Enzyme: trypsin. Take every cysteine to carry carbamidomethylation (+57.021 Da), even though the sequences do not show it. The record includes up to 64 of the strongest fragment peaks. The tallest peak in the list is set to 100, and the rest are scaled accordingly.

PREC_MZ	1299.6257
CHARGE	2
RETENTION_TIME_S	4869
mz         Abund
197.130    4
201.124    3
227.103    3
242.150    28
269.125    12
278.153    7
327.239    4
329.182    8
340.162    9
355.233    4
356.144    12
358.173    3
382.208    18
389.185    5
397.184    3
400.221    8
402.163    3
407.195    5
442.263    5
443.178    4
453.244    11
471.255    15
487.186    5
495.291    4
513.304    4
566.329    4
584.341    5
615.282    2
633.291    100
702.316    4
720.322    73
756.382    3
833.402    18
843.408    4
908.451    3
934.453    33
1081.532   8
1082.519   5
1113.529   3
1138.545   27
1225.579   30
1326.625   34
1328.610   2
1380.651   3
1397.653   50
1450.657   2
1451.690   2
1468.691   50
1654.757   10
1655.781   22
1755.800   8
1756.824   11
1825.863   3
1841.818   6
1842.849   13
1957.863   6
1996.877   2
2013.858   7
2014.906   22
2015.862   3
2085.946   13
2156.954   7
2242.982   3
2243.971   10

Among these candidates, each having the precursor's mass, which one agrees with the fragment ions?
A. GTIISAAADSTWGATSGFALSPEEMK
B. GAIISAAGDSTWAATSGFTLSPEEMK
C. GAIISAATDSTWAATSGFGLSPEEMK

B (GAIISAAGDSTWAATSGFTLSPEEMK). b and y ions matched to peaks: 5 for A, 27 for B and 14 for C.

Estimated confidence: 99%
What each peak is: 201.124: IS internal | 227.103: PE internal | 242.150: b3 | 278.153: y2 | 327.239: a4 | 355.233: b4 | 356.144: PEE internal | 389.185: y3-H2O | 407.195: y3 | 442.263: b5 | 443.178: SPEE internal | 487.186: PEEM internal | 495.291: b6-H2O | 513.304: b6 | 566.329: b7-H2O | 584.341: b7 | 615.282: y5-H2O | 633.291: y5 | 702.316: y6-H2O | 720.322: y6 | 756.382: b9 | 833.402: y7 | 843.408: b10 | 934.453: y8 | 1081.532: y9 | 1138.545: y10 | 1225.579: y11 | 1326.625: y12 | 1380.651: y13-NH3 | 1397.653: y13 | 1451.690: y14-NH3 | 1468.691: y14 | 1654.757: y15 | 1755.800: y16 | 1825.863: y17-NH3 | 1842.849: y17 | 1957.863: y18 | 1996.877: y19-H2O | 2014.906: y19 | 2085.946: y20 | 2156.954: y21 | 2243.971: y22